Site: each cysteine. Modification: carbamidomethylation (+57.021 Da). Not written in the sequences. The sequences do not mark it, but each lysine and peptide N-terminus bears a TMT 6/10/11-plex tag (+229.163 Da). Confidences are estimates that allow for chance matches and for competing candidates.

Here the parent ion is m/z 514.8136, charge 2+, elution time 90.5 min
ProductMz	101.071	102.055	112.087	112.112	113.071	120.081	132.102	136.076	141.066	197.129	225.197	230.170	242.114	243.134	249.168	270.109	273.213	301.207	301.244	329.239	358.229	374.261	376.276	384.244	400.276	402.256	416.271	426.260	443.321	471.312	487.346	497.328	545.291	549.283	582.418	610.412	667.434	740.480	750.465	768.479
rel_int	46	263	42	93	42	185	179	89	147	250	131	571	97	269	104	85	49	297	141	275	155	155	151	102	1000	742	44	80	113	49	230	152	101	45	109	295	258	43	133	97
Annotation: y(1) +L = 132.102; b(1) +V = 329.239; b(2) +A = 400.276; b(3) +P = 497.328; b(4) +L = 610.412; b(5) +G = 667.434; b(6) +T = 768.479; y(2)-18 = 243.134; b(6)-18 = 750.465; a(1) = 301.244; a(4) = 582.418; immonium E = 102.055; whole tag = 230.170
Peptide call: VAPLGTEL
Conf.: 0.99
Mods: only the fixed ones; Chemical formula: C44[13C]4H82N9[15N]O14; Calculated mass: 1027.6117 Da; Mass error: +1.0 ppm; Intensity explained: 51%; Cleavages seen: 7 of 7; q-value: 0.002; Species: Felis catus; Precursor neutral mass: 1027.613 Da

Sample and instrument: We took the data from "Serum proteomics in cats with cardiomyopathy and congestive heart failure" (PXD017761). The sample was obtained from Felis catus. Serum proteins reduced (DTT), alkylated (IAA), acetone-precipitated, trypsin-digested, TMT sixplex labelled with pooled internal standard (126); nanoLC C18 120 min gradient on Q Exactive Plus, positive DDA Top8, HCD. The sample: material: serum. Digestion was done with trypsin.